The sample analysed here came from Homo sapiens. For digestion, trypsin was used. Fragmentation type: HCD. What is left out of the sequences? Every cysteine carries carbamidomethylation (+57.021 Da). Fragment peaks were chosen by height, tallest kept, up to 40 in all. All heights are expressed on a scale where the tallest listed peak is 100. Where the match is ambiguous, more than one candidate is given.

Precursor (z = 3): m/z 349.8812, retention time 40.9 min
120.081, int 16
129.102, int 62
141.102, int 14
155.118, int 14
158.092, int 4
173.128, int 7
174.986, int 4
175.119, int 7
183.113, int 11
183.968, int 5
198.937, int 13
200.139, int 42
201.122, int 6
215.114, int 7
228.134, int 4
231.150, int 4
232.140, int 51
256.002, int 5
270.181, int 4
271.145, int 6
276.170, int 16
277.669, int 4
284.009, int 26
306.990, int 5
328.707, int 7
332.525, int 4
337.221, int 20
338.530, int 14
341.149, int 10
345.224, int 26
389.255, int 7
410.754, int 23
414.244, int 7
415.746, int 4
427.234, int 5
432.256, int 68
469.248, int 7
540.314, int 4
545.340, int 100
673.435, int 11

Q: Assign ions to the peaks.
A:
* 175.12 = y1 +R
* 232.14 = y2 +G
* 345.22 = y3 +L
* 432.26 = y4 +S
* 545.34 = y5 +I
* 673.44 = y6 +K
* 337.22 = y6^2+
* 410.75 = y7^2+ +F
* 228.13 = b2 +NI
* 158.09 = y1-NH3
* 215.11 = y2-NH3
* 414.24 = y4-H2O
* 328.71 = y6-NH3^2+
* 200.14 = a2
* 173.13 = IS-CO internal
* 183.11 = IS-H2O internal
* 201.12 = IS internal
* 276.17 = FK internal
* 389.26 = IFK internal
* 120.08 = imm F

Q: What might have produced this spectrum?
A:
1. NIFKISLGR - 0.99

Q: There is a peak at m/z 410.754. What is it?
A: What appears at m/z 410.754 is y7^2+, namely the last 7 residues (FKISLGR), charge 2+.

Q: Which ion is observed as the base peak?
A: What appears at m/z 545.340 is y5, namely the last 5 residues (ISLGR), charge 1+.

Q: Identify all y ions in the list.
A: y1, y2, y3, y4, y5, y6 and y7.

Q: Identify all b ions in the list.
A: b2.